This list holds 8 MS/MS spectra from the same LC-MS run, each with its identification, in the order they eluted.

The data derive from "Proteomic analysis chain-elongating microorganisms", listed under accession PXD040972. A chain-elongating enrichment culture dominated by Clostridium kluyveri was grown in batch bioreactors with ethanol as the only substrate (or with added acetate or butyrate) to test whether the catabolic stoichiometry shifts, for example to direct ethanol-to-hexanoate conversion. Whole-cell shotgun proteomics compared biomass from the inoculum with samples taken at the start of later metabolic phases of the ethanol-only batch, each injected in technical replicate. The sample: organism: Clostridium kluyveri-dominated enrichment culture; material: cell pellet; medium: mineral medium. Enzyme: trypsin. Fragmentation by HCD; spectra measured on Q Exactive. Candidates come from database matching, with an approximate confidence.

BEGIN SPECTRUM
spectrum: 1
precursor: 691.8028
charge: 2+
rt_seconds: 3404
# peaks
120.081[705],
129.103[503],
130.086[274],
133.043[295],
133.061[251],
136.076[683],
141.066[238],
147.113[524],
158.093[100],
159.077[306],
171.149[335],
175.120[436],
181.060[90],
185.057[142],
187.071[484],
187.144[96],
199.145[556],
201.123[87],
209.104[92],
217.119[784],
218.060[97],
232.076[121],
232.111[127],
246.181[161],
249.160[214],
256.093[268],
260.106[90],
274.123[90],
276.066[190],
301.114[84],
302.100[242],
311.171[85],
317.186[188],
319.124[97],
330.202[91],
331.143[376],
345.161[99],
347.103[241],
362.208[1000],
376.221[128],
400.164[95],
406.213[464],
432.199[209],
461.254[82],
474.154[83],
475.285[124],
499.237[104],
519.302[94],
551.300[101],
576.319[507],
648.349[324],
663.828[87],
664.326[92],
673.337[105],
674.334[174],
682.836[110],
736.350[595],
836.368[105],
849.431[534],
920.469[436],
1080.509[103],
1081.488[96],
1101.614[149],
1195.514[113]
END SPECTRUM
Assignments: {"y1-18": 129.103, "y1-17": 130.086, "immonium C(cam)": 133.043, "y1": 147.113, "a2": 159.077, "b2": 187.071, "y2": 246.181, "b3": 302.100, "int LC[Carbamidomethyl]G": 331.143, "int C[Carbamidomethyl]AL": 345.161, "int DC[Carbamidomethyl]A": 347.103, "y3": 406.213, "y4": 519.302, "y5": 576.319, "y6": 736.350, "y7": 849.431, "y8": 920.469, "y9": 1080.509, "y10": 1195.514}
Leading candidate: GEDC[Carbamidomethyl]ALC[Carbamidomethyl]GLC[Carbamidomethyl]VK with an M+1 precursor, probability 99%
Matched intensity: 40%
Measured neutral mass: 1381.591 Da (M+1 peak)
Order not shown by the fragments: G1-E2

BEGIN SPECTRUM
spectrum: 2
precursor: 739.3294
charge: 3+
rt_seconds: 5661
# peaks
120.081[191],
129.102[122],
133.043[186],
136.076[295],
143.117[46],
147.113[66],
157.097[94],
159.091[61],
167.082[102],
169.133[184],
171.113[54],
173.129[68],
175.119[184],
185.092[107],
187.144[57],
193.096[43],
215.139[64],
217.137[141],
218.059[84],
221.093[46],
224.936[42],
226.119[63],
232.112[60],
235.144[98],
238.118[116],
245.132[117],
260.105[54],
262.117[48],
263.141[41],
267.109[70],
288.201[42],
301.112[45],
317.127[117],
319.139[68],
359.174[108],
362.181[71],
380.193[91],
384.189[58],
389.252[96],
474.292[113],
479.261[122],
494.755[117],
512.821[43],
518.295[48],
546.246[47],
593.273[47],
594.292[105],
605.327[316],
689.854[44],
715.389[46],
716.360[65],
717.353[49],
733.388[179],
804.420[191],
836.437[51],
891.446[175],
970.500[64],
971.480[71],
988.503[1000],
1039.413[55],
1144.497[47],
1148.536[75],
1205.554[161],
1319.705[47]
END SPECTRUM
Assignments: {"immonium F": 120.081, "int VG-28": 129.102, "immonium C(cam)": 133.043, "int VG": 157.097, "int PS-18": 167.082, "y1": 175.119, "int PS": 185.092, "int TL-28": 187.144, "int TL": 215.139, "a2": 217.137, "int GC[Carbamidomethyl]": 218.059, "int C[Carbamidomethyl]V-28": 232.112, "b2": 245.132, "int C[Carbamidomethyl]V": 260.105, "int NF": 262.117, "y2": 288.201, "int GC[Carbamidomethyl]V": 317.127, "int NFG": 319.139, "b3": 359.174, "int PSAQ": 384.189, "y3": 389.252, "y9^2": 494.755, "y4": 518.295, "y5": 605.327, "y6-17": 716.360, "y6": 733.388, "y7": 804.420, "y8": 891.446, "y9-18": 970.500, "y9-17": 971.480, "y9": 988.503, "y10": 1148.536, "y11": 1205.554}
Leading candidate: LMNFGMGC[Carbamidomethyl]VGC[Carbamidomethyl]PSAQSETLR with an M+1 precursor, probability 98%
Matched intensity: 66%
Measured neutral mass: 2214.966 Da (M+1 peak)
Order not shown by the fragments: L1-M2, F4-V9

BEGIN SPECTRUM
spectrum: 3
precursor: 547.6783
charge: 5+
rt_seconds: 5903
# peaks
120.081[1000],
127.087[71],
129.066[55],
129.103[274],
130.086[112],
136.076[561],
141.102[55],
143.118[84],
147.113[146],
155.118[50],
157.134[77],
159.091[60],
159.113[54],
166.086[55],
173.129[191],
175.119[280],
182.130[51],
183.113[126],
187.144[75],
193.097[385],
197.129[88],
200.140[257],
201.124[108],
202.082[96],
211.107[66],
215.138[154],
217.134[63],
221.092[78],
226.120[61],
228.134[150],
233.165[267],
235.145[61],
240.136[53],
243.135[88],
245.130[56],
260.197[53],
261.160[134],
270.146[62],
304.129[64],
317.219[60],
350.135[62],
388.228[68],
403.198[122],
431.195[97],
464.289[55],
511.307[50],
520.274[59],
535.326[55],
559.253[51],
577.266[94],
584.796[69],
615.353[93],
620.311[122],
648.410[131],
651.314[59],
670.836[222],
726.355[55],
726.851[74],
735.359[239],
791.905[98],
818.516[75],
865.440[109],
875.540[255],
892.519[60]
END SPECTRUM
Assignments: {"immonium F": 120.081, "immonium Y": 136.076, "y1": 175.119, "b3": 350.135, "b4-18": 431.195, "y4": 511.307, "y8^2": 520.274, "b5-18": 559.253, "b5": 577.266, "y9^2": 584.796, "y10^2": 620.311, "y11^2": 670.836, "y12-18^2": 726.355, "y12-17^2": 726.851, "y12^2": 735.359, "y13^2": 791.905, "y14^2": 865.440}
Leading candidate: EGYVQISNIFLETAENEREHAKR with an M+1 precursor, probability 95%
Matched intensity: 40%
Measured neutral mass: 2733.355 Da (M+1 peak)
Order not shown by the fragments: E1-Y3, V4-Q5, I6-I9, N16-E19, H20-K22

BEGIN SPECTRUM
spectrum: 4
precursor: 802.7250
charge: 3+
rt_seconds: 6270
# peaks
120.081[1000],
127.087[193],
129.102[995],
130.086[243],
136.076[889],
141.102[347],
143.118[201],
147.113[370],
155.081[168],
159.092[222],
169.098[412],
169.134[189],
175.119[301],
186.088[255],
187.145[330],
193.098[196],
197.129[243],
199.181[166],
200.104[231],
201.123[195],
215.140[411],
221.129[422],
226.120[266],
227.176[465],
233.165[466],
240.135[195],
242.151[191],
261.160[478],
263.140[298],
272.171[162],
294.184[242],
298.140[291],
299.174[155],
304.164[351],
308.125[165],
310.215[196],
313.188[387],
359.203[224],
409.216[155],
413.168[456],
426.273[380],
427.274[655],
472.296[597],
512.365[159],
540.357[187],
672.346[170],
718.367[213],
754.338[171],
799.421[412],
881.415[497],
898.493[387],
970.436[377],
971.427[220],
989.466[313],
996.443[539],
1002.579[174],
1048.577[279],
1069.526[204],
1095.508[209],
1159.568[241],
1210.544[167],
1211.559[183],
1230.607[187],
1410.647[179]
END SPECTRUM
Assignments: {"immonium Y": 136.076, "y1": 175.119, "b2-18": 226.120, "y2": 272.171, "int PAE": 298.140, "y3": 359.203, "int PAED": 413.168, "y4": 472.296, "y6": 718.367, "y13^2": 754.338, "b7": 799.421, "y7": 881.415, "b8": 898.493, "y8": 996.443, "b10-18": 1048.577, "y9": 1095.508, "y10": 1210.544, "y12": 1410.647}
Leading candidate: DKEDVIVVPAEDVDYMDLSPR with an M+1 precursor, probability 99%
Matched intensity: 31%
Measured neutral mass: 2405.153 Da (M+1 peak)
Order not shown by the fragments: D1-V7, A10-E11, M16-D17

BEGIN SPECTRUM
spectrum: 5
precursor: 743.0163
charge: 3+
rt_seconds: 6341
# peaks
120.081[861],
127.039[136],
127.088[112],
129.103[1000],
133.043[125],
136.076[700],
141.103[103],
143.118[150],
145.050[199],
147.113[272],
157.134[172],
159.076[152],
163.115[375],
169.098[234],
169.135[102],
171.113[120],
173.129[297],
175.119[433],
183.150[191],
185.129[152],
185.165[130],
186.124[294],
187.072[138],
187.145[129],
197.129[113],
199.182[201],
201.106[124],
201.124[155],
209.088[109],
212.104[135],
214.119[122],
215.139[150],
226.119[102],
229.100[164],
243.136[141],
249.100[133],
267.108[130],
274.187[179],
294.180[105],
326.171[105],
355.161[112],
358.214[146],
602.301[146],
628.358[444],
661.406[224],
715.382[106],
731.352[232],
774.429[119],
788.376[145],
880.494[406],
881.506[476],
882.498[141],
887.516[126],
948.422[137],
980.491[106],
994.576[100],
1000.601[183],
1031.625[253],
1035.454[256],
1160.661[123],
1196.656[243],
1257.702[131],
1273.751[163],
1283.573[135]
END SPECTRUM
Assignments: {"immonium F": 120.081, "immonium C(cam)": 133.043, "y1": 175.119, "int GGP": 212.104, "y2": 274.187, "y5": 628.358, "b7": 715.382, "y7": 948.422, "y8": 1035.454, "y10": 1283.573}
Leading candidate: IKN[Deamidated]GGPFPMFTSC[Carbamidomethyl]C[Carbamidomethyl]PAWVR with an M+1 precursor, probability 90%
Matched intensity: 21%
Measured neutral mass: 2226.027 Da (M+1 peak)
Order not shown by the fragments: I1-F7, P8-M9, F10-T11, P15-W17

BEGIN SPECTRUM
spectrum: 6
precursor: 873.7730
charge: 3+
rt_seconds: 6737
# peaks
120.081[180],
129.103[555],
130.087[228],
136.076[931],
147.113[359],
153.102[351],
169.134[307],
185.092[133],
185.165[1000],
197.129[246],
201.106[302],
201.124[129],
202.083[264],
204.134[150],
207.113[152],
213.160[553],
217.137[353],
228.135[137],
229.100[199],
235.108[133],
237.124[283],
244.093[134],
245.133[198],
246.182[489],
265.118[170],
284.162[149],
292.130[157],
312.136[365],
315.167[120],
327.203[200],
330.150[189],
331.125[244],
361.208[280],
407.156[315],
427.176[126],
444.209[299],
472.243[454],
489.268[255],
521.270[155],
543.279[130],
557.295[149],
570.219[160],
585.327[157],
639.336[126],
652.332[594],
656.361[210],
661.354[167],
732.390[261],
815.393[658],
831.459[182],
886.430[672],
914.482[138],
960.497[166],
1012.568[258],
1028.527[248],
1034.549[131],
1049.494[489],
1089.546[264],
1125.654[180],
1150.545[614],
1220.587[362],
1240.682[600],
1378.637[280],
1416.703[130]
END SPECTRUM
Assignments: {"y1-18": 129.103, "y1-17": 130.087, "immonium Y": 136.076, "y1": 147.113, "a2": 185.165, "int PM-28": 201.106, "int NS": 202.083, "int YA-28": 207.113, "b2": 213.160, "int LN": 228.135, "int PM": 229.100, "int YA": 235.108, "int TY-28": 237.124, "int QD": 244.093, "y2": 246.182, "int TY": 265.118, "int YQ": 292.130, "int PMT-18": 312.136, "int LNS": 315.167, "b3": 327.203, "int PMT": 330.150, "int NSE": 331.125, "y3": 361.208, "int YQD": 407.156, "int LNSE": 444.209, "y4-17": 472.243, "y4": 489.268, "b5": 543.279, "int YYQD": 570.219, "b6-17": 639.336, "y5": 652.332, "b6": 656.361, "y6": 815.393, "y7": 886.430, "b9": 1012.568, "y8": 1049.494, "b10": 1125.654, "y9": 1150.545, "b11": 1240.682, "y11": 1378.637}
Leading candidate: VLNSELIKDIDPMTYAYYQDVK with an M+1 precursor, probability 99%
Matched intensity: 74%
Measured neutral mass: 2618.297 Da (M+1 peak)
Order not shown by the fragments: V1-L2, S4-E5, I7-D9, P12-M13

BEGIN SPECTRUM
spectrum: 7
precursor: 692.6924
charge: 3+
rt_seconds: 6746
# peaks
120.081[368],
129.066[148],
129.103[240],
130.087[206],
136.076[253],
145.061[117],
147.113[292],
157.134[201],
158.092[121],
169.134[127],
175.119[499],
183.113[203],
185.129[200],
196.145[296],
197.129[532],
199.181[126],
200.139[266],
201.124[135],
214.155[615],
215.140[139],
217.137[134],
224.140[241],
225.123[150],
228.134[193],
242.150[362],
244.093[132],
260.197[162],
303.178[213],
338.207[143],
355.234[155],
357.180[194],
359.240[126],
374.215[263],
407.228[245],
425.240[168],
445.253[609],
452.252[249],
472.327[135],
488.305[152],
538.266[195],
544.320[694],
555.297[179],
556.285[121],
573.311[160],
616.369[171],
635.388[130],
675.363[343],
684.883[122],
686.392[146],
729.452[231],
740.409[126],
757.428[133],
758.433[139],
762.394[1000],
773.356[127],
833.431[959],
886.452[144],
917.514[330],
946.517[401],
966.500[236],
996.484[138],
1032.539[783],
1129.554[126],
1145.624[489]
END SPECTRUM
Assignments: {"int GA": 129.066, "int LA-28": 157.134, "y1-17": 158.092, "y1": 175.119, "int LA": 185.129, "int LT-18": 197.129, "a2": 200.139, "int LT": 215.140, "b2": 228.134, "int GAL": 242.150, "int N[Deamidated]GA": 244.093, "y3": 303.178, "int N[Deamidated]GAL": 357.180, "y4": 374.215, "b4-17": 425.240, "y5": 445.253, "y6": 544.320, "b5-18": 555.297, "b5-17": 556.285, "b5": 573.311, "y7": 675.363, "b6": 686.392, "b7-17": 740.409, "b7": 757.428, "b7+i": 758.433, "y8": 762.394, "y9": 833.431, "y10": 946.517, "b11": 1129.554}
Leading candidate: QVLTMLAEN[Deamidated]GALASMVAAGAR with an M+1 precursor, probability 90%
Matched intensity: 52%
Measured neutral mass: 2075.055 Da (M+1 peak)
Order not shown by the fragments: Q1-V2, L3-M5, E8-A11, G19-A20

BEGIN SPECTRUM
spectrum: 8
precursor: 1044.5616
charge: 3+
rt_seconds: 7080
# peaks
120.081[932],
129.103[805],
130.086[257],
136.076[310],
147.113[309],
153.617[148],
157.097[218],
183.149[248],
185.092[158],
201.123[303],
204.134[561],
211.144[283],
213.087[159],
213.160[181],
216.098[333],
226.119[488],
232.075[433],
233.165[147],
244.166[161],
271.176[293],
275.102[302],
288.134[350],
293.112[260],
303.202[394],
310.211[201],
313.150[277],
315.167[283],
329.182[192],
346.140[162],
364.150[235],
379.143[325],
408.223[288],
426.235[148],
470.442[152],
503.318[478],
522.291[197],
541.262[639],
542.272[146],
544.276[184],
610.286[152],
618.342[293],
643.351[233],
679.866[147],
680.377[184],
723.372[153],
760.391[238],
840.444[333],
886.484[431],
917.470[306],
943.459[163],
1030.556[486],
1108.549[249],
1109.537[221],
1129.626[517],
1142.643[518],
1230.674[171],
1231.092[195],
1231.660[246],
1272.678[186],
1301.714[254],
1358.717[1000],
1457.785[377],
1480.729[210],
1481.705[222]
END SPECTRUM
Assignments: {"y1-18": 129.103, "y1-17": 130.086, "immonium Y": 136.076, "y1": 147.113, "y2": 204.134, "b3": 271.176, "y3": 303.202, "int PQS": 313.150, "int VTN": 315.167, "int QSL": 329.182, "int PQSL": 426.235, "y5": 503.318, "y10^2": 522.291, "int PQSLD": 541.262, "y6": 618.342, "b14^2": 679.866, "b18^2": 886.484, "b9": 917.470, "b10": 1030.556, "b11": 1129.626, "y11": 1142.643, "b12": 1230.674, "b13": 1301.714, "b14": 1358.717, "b15": 1457.785}
Leading candidate: KAAPSYGLEIVTAGVTNVSEVPQSLDSIVGK with an M+2 precursor, probability 95%
Matched intensity: 50%
Measured neutral mass: 3130.663 Da (M+2 peak)
Order not shown by the fragments: K1-A3, P4-E9, T16-V18, S19-E20, P22-L25, S27-I28